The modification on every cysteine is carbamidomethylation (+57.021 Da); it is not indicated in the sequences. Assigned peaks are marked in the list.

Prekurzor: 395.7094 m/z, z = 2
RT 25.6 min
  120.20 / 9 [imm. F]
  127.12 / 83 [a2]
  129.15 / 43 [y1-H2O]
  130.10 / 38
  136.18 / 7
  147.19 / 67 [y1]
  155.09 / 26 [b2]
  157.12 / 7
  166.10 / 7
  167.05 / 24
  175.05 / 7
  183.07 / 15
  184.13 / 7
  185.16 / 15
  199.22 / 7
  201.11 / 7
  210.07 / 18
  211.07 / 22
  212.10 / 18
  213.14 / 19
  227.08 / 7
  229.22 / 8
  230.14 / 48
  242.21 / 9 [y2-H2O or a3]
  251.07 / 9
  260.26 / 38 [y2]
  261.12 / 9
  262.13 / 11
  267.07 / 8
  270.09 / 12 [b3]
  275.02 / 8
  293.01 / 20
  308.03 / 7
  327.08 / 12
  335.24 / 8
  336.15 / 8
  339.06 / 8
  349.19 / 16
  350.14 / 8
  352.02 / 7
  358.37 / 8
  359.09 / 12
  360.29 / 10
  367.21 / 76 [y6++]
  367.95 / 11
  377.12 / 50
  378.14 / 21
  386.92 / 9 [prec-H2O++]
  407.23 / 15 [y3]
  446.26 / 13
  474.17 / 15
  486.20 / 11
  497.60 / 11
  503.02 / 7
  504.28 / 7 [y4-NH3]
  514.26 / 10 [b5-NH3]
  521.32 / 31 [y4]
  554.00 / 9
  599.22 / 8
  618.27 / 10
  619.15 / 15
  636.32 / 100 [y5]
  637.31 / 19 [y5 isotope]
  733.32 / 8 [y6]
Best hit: GPDNFLK
P(correct): 99%
Formula: C36H55N9O11 | Theoretical neutral mass: 789.4021 Da | Precursor error: +2.7 ppm | Cleavages seen: 6 of 6 | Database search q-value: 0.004 | Precursor neutral mass: 789.404 Da

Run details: Origin (species): Sus scrofa domesticus. Sample details: strain: Duroc; material: seminal plasma extracellular vesicles; method: nano-LC C18, Orbitrap Fusion Lumos, positive mode, data-dependent acquisition. Protease for the digest: trypsin. Ions fragmented via HCD. Fragment masses are of low resolution, good to about 0.5 m/z.